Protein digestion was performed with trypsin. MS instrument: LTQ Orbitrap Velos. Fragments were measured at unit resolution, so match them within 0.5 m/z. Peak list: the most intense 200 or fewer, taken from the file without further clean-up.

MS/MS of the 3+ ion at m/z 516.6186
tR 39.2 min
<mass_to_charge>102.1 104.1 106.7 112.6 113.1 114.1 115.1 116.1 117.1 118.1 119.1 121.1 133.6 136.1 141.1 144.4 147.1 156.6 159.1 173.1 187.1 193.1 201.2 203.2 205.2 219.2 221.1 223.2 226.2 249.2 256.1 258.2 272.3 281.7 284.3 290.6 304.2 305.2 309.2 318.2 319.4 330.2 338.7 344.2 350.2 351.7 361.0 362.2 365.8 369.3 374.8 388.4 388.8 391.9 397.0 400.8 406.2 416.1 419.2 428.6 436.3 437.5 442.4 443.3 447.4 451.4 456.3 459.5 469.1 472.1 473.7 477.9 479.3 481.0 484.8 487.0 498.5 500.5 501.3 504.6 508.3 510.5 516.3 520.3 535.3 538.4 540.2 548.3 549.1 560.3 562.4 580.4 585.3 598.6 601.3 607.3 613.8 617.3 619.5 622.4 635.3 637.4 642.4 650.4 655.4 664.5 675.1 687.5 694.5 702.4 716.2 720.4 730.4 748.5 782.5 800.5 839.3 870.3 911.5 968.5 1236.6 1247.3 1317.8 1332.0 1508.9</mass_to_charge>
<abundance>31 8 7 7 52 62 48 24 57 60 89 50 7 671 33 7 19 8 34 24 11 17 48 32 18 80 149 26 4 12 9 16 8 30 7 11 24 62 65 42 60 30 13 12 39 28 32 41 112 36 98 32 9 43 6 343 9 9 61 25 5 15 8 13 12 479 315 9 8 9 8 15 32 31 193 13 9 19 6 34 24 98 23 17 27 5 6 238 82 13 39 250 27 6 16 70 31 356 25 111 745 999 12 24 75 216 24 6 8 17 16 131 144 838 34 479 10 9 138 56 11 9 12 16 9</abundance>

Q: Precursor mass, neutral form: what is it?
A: From (m/z − 1.00728) × 3 we get 1546.834 Da.

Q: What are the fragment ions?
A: y1 +K(+304.21) (451.4); y2 +E (580.4); y3 +G (637.4); y3++ (319.4); y4 +Y (800.5); y4++ (400.8); b1 +(+304.21)-G (362.2); b2 +G (419.2); b3 +E (548.3); b4 +S (635.3); b4++ (318.2); b5 +I (748.5); b5++ (374.8); b6 +Y (911.5); b6++ (456.3); b7 +G (968.5); b7++ (484.8); y2-H2O (562.4); y3-H2O (619.5); y4-H2O++ (391.9); b4-H2O (617.3); b4-H2O++ (309.2); b5-H2O (730.4); b5-H2O++ (365.8); a5 (720.4); p-H2O+++ (510.5); immonium Y (136.1); b3 M+1 (549.1)

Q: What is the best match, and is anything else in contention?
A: (+304.21)-GGESIYGEK(+304.21)
Confidence: 99%

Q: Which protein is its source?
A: Peptidyl-prolyl cis-trans isomerase (VitviT2T_008323, A0ABY9C266), residues 111 to 119 (shared; other genes: 4).

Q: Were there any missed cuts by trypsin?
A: No site was missed.

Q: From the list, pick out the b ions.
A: b1, b2, b3, b4, b5, b6 and b7.

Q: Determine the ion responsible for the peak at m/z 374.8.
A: Ion b5++ is the peak at m/z 374.8: the first 5 residues (GGESI), charge 2+.